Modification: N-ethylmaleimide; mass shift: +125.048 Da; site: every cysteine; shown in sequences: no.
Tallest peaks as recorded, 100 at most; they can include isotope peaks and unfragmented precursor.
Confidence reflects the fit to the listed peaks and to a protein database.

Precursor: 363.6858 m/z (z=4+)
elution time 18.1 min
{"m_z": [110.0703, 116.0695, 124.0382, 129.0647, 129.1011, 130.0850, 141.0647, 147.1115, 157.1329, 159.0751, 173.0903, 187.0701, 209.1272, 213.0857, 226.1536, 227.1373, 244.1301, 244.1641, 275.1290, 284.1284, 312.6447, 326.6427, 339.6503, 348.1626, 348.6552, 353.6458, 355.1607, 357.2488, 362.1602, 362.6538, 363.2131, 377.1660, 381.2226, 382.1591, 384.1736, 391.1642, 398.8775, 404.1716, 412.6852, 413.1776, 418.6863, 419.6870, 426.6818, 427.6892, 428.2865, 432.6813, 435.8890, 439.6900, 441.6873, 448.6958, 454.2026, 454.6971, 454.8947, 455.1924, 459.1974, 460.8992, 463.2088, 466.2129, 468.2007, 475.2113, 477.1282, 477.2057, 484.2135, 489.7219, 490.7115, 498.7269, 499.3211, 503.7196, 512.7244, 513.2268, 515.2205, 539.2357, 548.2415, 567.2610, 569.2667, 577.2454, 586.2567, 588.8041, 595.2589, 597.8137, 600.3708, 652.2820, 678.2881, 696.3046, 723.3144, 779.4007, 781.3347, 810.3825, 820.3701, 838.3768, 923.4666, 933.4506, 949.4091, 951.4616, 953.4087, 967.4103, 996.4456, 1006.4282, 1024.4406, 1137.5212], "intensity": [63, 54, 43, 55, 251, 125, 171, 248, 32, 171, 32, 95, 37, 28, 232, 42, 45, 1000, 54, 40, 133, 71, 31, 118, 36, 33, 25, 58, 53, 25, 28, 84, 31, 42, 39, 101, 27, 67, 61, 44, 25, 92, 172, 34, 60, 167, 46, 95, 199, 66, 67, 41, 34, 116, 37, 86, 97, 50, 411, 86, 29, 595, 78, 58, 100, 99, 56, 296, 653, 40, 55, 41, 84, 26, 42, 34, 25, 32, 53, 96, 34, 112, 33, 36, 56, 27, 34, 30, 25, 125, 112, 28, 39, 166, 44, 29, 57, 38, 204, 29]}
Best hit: AGEGDRHETAAIPK
Assignment confidence: near certain, 99%
Calculated monoisotopic mass: 1450.7165 Da; Backbone bonds with an ion: 11 of 13; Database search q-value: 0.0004; Residues whose order the peaks leave open: G4-R6
Interpreted peaks:
| m/z | ion |
|---|---|
| 110.0703 | Imm-H |
| 129.0647 | b2 |
| 129.1011 | y1-H2O |
| 130.0850 | y1-NH3 |
| 147.1115 | y1 |
| 159.0751 | int GE-CO |
| 173.0903 | int TA |
| 187.0701 | int GE |
| 226.1536 | y2-H2O |
| 227.1373 | y2-NH3 |
| 244.1301 | int TAA |
| 244.1641 | y2 |
| 353.6458 | b7-NH3(2+) |
| 357.2488 | y3 |
| 398.8775 | y11(3+) |
| 426.6818 | b8(2+) |
| 428.2865 | y4 |
| 460.8992 | y13(3+) |
| 466.2129 | int GDRH |
| 468.2007 | b9-H2O(2+) |
| 477.2057 | b9(2+) |
| 499.3211 | y5 |
| 503.7196 | b10-H2O(2+) |
| 512.7244 | b10(2+) |
| 513.2268 | b10(2+) iso1 |
| 539.2357 | b11-H2O(2+) |
| 548.2415 | b11(2+) |
| 586.2567 | b6 |
| 588.8041 | y11-H2O(2+) |
| 597.8137 | y11(2+) |
| 600.3708 | y6 |
| 723.3144 | b7 |
| 953.4087 | b9 |
| 996.4456 | a10 |
| 1006.4282 | b10-H2O |
| 1024.4406 | b10 |

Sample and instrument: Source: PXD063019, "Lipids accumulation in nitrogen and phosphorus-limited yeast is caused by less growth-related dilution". The study covers Yarrowia lipolytica and Rhodotorula toruloides. Experimental condition: strain: IFO0880; material: cells; method: label-free data-dependent acquisition, Orbitrap Fusion Lumos. The protease here was trypsin. Frag. method: HCD.